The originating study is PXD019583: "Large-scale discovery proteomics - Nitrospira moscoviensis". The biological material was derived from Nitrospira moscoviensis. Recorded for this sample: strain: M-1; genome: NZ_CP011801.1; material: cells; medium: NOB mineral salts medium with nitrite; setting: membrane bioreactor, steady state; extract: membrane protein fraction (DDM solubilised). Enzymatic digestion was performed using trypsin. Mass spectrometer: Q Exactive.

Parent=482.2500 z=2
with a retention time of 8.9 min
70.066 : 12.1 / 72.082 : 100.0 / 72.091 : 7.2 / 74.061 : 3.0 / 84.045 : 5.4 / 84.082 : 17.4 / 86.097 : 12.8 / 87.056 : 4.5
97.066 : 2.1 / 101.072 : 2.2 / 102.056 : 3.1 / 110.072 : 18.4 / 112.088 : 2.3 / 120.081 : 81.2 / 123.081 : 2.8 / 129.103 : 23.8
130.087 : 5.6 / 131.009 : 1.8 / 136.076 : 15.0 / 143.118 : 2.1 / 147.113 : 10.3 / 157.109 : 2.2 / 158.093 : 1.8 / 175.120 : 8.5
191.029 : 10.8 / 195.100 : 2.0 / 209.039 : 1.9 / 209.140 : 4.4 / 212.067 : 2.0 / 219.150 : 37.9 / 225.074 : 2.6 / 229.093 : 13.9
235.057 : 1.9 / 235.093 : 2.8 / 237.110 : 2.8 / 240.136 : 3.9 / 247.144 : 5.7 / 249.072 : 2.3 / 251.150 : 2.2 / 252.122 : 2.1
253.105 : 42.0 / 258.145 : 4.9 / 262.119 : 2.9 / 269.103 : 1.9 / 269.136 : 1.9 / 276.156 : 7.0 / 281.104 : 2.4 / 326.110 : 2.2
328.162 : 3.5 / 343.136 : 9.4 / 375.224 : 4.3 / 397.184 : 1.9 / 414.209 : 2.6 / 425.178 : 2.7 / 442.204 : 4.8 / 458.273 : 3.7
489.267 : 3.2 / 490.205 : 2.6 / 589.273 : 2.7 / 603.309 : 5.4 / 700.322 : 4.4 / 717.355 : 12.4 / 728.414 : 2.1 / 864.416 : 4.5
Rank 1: VFNNNVEK, probability 99%
Mods: none
Calculated monoisotopic mass: 962.4821 Da
Error: +3.4 ppm
Backbone bonds with an ion: 7 of 7
Species: Nitrospira moscoviensis
Identified fragments: [(72.082, "immonium V"), (120.081, "immonium F"), (219.150, "a2"), (129.103, "y1-18"), (84.082, "immonium K-17"), (229.093, "internal-NN"), (717.355, "y6"), (147.113, "y1"), (343.136, "internal-NNN"), (276.156, "y2"), (247.144, "b2"), (130.087, "y1-17"), (84.045, "immonium E-18"), (603.309, "y5"), (258.145, "y2-18"), (442.204, "internal-NNNV"), (864.416, "y7"), (87.056, "immonium N"), (700.322, "y6-17"), (375.224, "y3"), (328.162, "internal-NNV"), (489.267, "y4"), (102.056, "immonium E"), (262.119, "internal-FN"), (589.273, "b5"), (490.205, "internal-FNNN")]